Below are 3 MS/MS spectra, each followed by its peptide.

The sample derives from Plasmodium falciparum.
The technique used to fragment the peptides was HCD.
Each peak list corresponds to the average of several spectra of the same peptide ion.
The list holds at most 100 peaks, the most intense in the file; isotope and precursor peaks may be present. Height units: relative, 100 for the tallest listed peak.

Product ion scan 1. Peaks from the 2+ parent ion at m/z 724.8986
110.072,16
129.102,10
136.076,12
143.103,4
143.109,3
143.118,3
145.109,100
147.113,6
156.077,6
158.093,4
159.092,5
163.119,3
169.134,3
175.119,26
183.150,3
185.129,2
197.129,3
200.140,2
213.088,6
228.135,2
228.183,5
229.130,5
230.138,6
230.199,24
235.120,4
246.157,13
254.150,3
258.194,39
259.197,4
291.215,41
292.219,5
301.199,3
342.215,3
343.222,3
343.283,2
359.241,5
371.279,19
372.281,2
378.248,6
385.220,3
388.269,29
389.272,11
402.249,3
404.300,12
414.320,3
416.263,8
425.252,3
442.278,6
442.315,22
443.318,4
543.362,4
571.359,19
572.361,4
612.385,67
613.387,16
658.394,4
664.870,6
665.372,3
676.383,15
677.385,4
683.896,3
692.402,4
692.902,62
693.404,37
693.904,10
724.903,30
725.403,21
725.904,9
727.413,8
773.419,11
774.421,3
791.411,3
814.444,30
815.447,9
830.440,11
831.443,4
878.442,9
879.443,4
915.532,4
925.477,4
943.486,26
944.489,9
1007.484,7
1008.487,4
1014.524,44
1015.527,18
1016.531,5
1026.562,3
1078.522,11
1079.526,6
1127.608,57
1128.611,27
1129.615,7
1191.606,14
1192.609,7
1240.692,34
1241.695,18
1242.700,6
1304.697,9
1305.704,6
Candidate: [iTRAQ4plex]-ILAESDGIM[Oxidation]IAR (high, 99%)
Modifications: an iTRAQ 4-plex tag on the N-terminus and oxidation on M9 | Formula: C59[13C]3H109N16[15N]O20S | Monoisotopic mass: 1447.7827 Da
Identified fragments: 145.109 [whole tag], 158.093 [y1-NH3], 175.119 [y1], 229.130 [y2-NH3], 230.199 [a1], 246.157 [y2], 258.194 [b1], 259.197 [b1 isotope], 342.215 [y3-NH3], 343.283 [a2], 359.241 [y3], 371.279 [b2], 372.281 [b2 isotope], 414.320 [a3], 442.278 [y4-CH4SO], 442.315 [b3], 443.318 [b3 isotope], 543.362 [a4], 571.359 [b4], 572.361 [b4 isotope], 612.385 [y6-CH4SO], 613.387 [y6-CH4SO isotope], 658.394 [b5], 676.383 [y6], 677.385 [y6 isotope], 692.902 [p-CH4SO^2+], 693.404 [p-CH4SO^2+ isotope], 693.904 [p-CH4SO^2+ 2nd isotope], 724.903 [p^2+], 725.403 [p^2+ isotope], 725.904 [p^2+ 2nd isotope], 727.413 [y7-CH4SO], 773.419 [b6], 774.421 [b6 isotope], 791.411 [y7], 814.444 [y8-CH4SO], 815.447 [y8-CH4SO isotope], 830.440 [b7], 831.443 [b7 isotope], 878.442 [y8], 879.443 [y8 isotope], 943.486 [y9-CH4SO], 944.489 [y9-CH4SO isotope], 1007.484 [y9], 1008.487 [y9 isotope], 1014.524 [y10-CH4SO], 1015.527 [y10-CH4SO isotope], 1016.531 [y10-CH4SO 2nd isotope], 1026.562 [b9-CH4SO], 1078.522 [y10], 1079.526 [y10 isotope], 1127.608 [y11-CH4SO], 1128.611 [y11-CH4SO isotope], 1129.615 [y11-CH4SO 2nd isotope], 1191.606 [y11], 1192.609 [y11 isotope]

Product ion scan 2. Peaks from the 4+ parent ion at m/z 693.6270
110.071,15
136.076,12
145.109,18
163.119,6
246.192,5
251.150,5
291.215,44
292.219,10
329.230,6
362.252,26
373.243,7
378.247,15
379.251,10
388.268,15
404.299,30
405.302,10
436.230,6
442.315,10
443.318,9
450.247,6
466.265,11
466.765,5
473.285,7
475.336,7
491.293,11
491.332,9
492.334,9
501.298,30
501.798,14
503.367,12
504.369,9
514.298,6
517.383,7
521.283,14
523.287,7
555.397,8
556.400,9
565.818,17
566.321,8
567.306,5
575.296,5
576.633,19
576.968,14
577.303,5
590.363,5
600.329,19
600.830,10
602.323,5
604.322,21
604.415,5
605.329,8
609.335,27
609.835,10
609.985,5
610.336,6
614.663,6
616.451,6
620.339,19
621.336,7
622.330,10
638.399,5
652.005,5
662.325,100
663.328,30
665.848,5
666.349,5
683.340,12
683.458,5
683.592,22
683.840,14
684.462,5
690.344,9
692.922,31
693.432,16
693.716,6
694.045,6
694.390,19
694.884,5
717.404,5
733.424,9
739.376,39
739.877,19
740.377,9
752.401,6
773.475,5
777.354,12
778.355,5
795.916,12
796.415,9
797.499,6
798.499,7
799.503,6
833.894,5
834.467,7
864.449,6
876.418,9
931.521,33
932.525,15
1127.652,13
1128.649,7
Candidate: [iTRAQ4plex]-LK[iTRAQ4plex]NEIDESMEIHLPTIEEAK[iTRAQ4plex] (high, 99%)
Modifications: an iTRAQ 4-plex tag on the N-terminus, an iTRAQ 4-plex tag on K2 and an iTRAQ 4-plex tag on K20 | Formula: C113[13C]9H203N28[15N]3O39S | Monoisotopic mass: 2770.4788 Da
Identified fragments: 110.071 [imm H], 145.109 [whole tag], 291.215 [y1], 292.219 [y1 isotope], 362.252 [y2], 466.265 [y7^2+], 466.765 [y7^2+ isotope], 473.285 [y3-H2O], 491.293 [y3], 501.298 [b6^2+], 501.798 [b6^2+ isotope], 514.298 [y8-NH3^2+], 565.818 [b7^2+], 566.321 [b7^2+ isotope], 576.633 [b12^3+], 576.968 [b12^3+ isotope], 577.303 [b12^3+ 2nd isotope], 600.329 [b8-H2O^2+], 600.830 [b8-H2O^2+ isotope], 602.323 [y4-H2O], 609.335 [b8^2+], 609.835 [b8^2+ isotope], 610.336 [b8^2+ 2nd isotope], 620.339 [y4], 621.336 [y4 isotope], 665.848 [b9-H2O^2+], 666.349 [b9-H2O^2+ isotope], 733.424 [y5], 739.376 [b10^2+], 739.877 [b10^2+ isotope], 740.377 [b10^2+ 2nd isotope], 773.475 [b4], 795.916 [b11^2+], 796.415 [b11^2+ isotope], 834.467 [y6], 864.449 [b12^2+], 931.521 [y7], 932.525 [y7 isotope]

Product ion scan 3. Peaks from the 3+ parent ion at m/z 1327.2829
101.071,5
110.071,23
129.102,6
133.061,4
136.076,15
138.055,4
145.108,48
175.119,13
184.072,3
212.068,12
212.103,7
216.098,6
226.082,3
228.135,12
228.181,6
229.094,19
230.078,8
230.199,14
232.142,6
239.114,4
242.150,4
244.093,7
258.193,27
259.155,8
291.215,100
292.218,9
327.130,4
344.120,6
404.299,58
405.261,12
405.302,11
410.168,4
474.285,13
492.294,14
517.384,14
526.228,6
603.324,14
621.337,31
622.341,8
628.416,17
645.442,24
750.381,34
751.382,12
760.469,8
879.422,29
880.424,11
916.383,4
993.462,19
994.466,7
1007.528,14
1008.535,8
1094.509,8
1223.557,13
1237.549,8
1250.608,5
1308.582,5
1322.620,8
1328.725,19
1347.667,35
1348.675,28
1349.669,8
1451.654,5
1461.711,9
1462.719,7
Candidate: [iTRAQ4plex]-IFSEEENTEVESAENNHTNSLNPNESC[Carbamidomethyl]DQIIK[iTRAQ4plex] (high, 99%)
Modifications: an iTRAQ 4-plex tag on the N-terminus, carbamidomethylation on C27 and an iTRAQ 4-plex tag on K32 | Formula: C159[13C]6H259N45[15N]2O65S | Monoisotopic mass: 3978.8269 Da | Source protein: Falstatin (ICP, Q8I333)
Identified fragments: 101.071 [imm Q], 110.071 [imm H], 145.108 [whole tag], 212.103 [int NP], 216.098 [int NT], 226.082 [int EN-H2O], 228.135 [int LN], 229.094 [int NN], 230.199 [a1], 239.114 [int HT], 242.150 [int QI], 244.093 [int EN], 258.193 [b1], 291.215 [y1], 292.218 [y1 isotope], 404.299 [y2], 405.261 [b2], 405.302 [y2 isotope], 474.285 [b3-H2O], 492.294 [b3], 517.384 [y3], 603.324 [b4-H2O], 621.337 [b4], 622.341 [b4 isotope], 628.416 [y4-NH3], 645.442 [y4], 750.381 [b5], 751.382 [b5 isotope], 760.469 [y5], 879.422 [b6], 880.424 [b6 isotope], 993.462 [b7], 994.466 [b7 isotope], 1007.528 [y7], 1008.535 [y7 isotope], 1094.509 [b8], 1223.557 [b9], 1250.608 [y9], 1308.582 [b22-NH3^2+], 1322.620 [b10], 1347.667 [y10], 1348.675 [y10 isotope], 1349.669 [y10 2nd isotope], 1451.654 [b11], 1461.711 [y11], 1462.719 [y11 isotope]